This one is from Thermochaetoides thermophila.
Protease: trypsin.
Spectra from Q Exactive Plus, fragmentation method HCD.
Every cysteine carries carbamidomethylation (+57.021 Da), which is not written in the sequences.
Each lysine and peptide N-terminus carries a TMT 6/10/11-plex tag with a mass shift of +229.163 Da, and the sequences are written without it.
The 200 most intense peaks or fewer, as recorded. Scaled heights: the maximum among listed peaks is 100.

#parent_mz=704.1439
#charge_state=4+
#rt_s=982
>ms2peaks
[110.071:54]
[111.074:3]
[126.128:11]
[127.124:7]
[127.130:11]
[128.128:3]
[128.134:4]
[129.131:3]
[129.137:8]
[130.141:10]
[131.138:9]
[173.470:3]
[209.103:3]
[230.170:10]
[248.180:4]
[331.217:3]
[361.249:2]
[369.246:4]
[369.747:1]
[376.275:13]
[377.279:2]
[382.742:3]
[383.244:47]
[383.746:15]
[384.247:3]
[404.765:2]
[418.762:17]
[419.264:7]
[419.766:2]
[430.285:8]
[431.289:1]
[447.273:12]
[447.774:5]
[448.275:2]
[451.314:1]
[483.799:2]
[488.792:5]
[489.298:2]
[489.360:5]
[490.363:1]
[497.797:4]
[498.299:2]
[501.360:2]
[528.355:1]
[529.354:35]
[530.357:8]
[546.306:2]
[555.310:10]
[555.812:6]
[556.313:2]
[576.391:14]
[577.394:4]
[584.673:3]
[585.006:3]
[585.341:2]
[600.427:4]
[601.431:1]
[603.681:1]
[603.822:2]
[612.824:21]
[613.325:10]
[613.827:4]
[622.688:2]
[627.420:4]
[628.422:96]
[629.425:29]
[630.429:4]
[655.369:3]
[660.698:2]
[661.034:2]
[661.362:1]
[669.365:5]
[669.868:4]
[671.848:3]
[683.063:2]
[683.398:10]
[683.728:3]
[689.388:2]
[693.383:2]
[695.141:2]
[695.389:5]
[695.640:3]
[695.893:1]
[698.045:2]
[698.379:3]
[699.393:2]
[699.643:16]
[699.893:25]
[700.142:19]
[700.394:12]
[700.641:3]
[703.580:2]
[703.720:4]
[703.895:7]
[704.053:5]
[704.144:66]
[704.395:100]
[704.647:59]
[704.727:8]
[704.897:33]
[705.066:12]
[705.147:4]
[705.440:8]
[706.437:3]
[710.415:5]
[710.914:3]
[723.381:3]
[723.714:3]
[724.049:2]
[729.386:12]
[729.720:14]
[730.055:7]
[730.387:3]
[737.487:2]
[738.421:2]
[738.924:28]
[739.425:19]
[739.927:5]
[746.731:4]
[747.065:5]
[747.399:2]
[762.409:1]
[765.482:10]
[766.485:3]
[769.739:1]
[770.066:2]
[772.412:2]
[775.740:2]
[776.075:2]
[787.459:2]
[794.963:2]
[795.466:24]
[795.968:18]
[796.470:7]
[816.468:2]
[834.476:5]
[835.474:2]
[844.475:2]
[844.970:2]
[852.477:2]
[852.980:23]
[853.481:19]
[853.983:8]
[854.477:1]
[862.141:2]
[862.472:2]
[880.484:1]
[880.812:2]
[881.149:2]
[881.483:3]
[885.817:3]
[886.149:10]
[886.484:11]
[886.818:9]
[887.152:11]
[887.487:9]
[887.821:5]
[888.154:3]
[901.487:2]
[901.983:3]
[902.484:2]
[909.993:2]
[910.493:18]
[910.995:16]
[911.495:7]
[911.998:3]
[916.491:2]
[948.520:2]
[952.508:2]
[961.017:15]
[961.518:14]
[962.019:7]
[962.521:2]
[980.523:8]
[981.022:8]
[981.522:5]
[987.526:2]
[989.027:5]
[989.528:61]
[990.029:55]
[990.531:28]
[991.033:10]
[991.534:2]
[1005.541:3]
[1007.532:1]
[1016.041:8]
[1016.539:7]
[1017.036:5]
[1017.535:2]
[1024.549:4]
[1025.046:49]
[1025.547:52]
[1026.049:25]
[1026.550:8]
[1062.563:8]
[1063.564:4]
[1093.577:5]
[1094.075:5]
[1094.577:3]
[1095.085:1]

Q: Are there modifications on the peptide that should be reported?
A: None to report.

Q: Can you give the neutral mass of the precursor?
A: Subtract 1.00728 from the m/z and multiply the result by 4: 2812.546 Da.

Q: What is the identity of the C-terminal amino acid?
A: K, that is, lysine.

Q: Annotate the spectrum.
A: y1 +K at 376.275; y2 +L at 489.360; y3 +S at 576.391; y5 +EE at 834.476; y6 +N at 948.520; y7 +G at 1005.541; y8 +G at 1062.563; y9^2 +K at 710.415; y10^2 +G at 738.924; y11^2 +L at 795.466; y12^2 +D at 852.980; y13^2 +D at 910.493; y14^2 +T at 961.017; y15^2 +G at 989.528; y16^2 +A at 1025.046; y17^2 +H at 1093.577; y17^3 at 729.386; y18^3 +V at 762.409; b1 +T at 331.217; b2 +V at 430.285; b3 +V at 529.354; b4 +V at 628.422; b5 +H at 765.482; b5^2 at 383.244; b6^2 +A at 418.762; b7^2 +G at 447.273; b8^2 +T at 497.797; b9^2 +D at 555.310; b10^2 +D at 612.824; b11^2 +L at 669.365; b13^3 +GK at 584.673; b14^3 +G at 603.681; b15^3 +G at 622.688; b16^3 +N at 660.698; b18^3 +EE at 746.731; b19^3 +S at 775.740; y5-H2O at 816.468; y7-H2O at 987.526; y13-H2O^2 at 901.487; y13-NH3^2 at 901.983; y14-NH3^2 at 952.508; y15-H2O^2 at 980.523; y16-H2O^2 at 1016.041; b8-H2O^2 at 488.792; b9-H2O^2 at 546.306; b10-H2O^2 at 603.822; a3 at 501.360; a4 at 600.427; a5 at 737.487; precursor-H2O^4 at 699.643; precursor-NH3^4 at 699.893; precursor^4 at 704.144; int HA at 209.103; imm H at 110.071; tag ion at 230.170; reporter at 126.128; reporter at 127.124; reporter at 127.130; reporter at 128.128; reporter at 128.134; reporter at 129.131; reporter at 129.137; reporter at 130.141; reporter at 131.138; imm H 13C at 111.074; y1 13C at 377.279; b5^2 13C at 383.746; b5^2 13C2 at 384.247; b6^2 13C at 419.264; b6^2 13C2 at 419.766; b2 13C at 431.289; b7^2 13C at 447.774; b7^2 13C2 at 448.275; b8-H2O^2 13C at 489.298; y2 13C at 490.363; b8^2 13C at 498.299; b3 13C at 530.357; b9^2 13C at 555.812; b9^2 13C2 at 556.313; y3 13C at 577.394; b13^3 13C at 585.006; b13^3 13C2 at 585.341; a4 13C at 601.431; b10^2 13C at 613.325; b10^2 13C2 at 613.827; b4 13C at 629.425; b4 13C2 at 630.429; b16^3 13C at 661.034; b16^3 13C2 at 661.362; b11^2 13C at 669.868; precursor-NH3^4 13C at 700.142; precursor-NH3^4 13C2 at 700.394; precursor-NH3^4 13C3 at 700.641; precursor^4 13C at 704.395; precursor^4 13C2 at 704.647; precursor^4 13C3 at 704.897; y9^2 13C at 710.914; y17^3 13C at 729.720; y17^3 13C2 at 730.055; y17^3 13C3 at 730.387; y10^2 13C at 739.425; y10^2 13C2 at 739.927; b18^3 13C at 747.065; b18^3 13C2 at 747.399; b5 13C at 766.485; b19^3 13C at 776.075; y11^2 13C at 795.968; y11^2 13C2 at 796.470; y5 13C at 835.474; y12^2 13C at 853.481; y12^2 13C2 at 853.983; y12^2 13C3 at 854.477; y13-NH3^2 13C at 902.484; y13^2 13C at 910.995; y13^2 13C2 at 911.495; y13^2 13C3 at 911.998; y14^2 13C at 961.518; y14^2 13C2 at 962.019; y14^2 13C3 at 962.521; y15-H2O^2 13C at 981.022; y15-H2O^2 13C2 at 981.522; y15^2 13C at 990.029; y15^2 13C2 at 990.531; y15^2 13C3 at 991.033; y16-H2O^2 13C at 1016.539; y16-H2O^2 13C2 at 1017.036; y16-H2O^2 13C3 at 1017.535; y16^2 13C at 1025.547; y16^2 13C2 at 1026.049; y16^2 13C3 at 1026.550; y8 13C at 1063.564; y17^2 13C at 1094.075; y17^2 13C2 at 1094.577; y17^2 13C3 at 1095.085

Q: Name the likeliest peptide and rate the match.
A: TVVVHAGTDDLGKGGNEESLK
Match confidence: 0.99
Close rivals: n/a

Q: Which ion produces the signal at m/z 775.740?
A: The signal at m/z 775.740 is annotated b19^3: the first 19 residues (TVVVHAGTDDLGKGGNEES), charge 3+.

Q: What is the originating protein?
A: Superoxide dismutase [Cu-Zn] (CTHT_0013440, G0S1F8, Chaetomium thermophilum), residues 117 to 137.